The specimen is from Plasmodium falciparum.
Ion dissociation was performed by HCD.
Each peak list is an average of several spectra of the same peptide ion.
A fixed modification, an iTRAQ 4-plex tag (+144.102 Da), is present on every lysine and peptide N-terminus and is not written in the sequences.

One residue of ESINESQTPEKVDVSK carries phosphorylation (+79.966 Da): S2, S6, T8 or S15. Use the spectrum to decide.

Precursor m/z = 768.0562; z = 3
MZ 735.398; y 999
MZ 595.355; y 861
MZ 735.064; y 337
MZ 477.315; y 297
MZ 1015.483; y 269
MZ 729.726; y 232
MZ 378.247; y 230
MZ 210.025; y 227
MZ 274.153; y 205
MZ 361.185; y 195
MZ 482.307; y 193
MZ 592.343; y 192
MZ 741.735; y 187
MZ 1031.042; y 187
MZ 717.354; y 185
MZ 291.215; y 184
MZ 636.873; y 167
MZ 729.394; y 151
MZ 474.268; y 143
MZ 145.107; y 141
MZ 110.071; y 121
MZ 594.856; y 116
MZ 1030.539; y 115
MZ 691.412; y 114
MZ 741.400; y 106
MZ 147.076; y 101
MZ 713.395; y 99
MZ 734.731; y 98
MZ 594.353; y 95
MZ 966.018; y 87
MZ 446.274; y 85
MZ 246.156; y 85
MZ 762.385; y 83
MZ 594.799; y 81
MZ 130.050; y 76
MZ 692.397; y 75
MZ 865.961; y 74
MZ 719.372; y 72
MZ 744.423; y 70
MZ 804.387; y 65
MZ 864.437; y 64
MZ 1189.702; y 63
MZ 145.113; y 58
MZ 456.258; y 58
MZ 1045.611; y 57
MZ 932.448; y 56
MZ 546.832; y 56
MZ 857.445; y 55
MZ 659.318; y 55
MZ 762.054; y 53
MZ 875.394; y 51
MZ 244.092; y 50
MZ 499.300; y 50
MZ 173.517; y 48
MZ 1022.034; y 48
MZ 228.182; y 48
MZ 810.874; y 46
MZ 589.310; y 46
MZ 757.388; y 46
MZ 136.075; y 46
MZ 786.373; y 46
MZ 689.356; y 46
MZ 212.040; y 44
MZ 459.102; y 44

With the modification on T8 there is a fit to b6 at 804.387 and b7 at 932.448; with it on S6 there is not. ion(s): b2 at 361.185, b3 at 474.268 and b5 at 717.354 | fits: T8 | does not fit: S2. The ion evidence from y2 at 378.247, y3 at 477.315 and y8 2+ at 595.355 matches a modified T8 and not a modification on S15. ESINESQT[Phospho]PEKVDVSK, with T8 as the site.

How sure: 99%
Peak assignments:
m/z 291.22: y1
m/z 378.25: y2
m/z 477.32: y3
m/z 592.34: y4
m/z 691.41: y5
m/z 482.31: y6 2+
m/z 546.83: y7 2+
m/z 1189.70: y8
m/z 595.36: y8 2+
m/z 274.15: b1
m/z 361.19: b2
m/z 474.27: b3
m/z 717.35: b5
m/z 804.39: b6
m/z 932.45: b7
m/z 636.87: y9-H3PO4 2+
m/z 744.42: y11-H3PO4 2+
m/z 865.96: y13-H3PO4 2+
m/z 966.02: y15-H3PO4 2+
m/z 456.26: b3-H2O
m/z 786.37: b6-H2O
m/z 1015.48: b8-H3PO4
m/z 757.39: b11-H3PO4 2+
m/z 864.44: b13-H3PO4 2+
m/z 246.16: a1
m/z 446.27: a3
m/z 689.36: a5
m/z 735.40: prec-H3PO4 3+
m/z 762.05: prec-H2O 3+
m/z 762.39: prec-NH3 3+
m/z 244.09: int(NE)
m/z 499.30: int(PEK)
m/z 713.40: int(PEKVD)
m/z 145.11: cleaved tag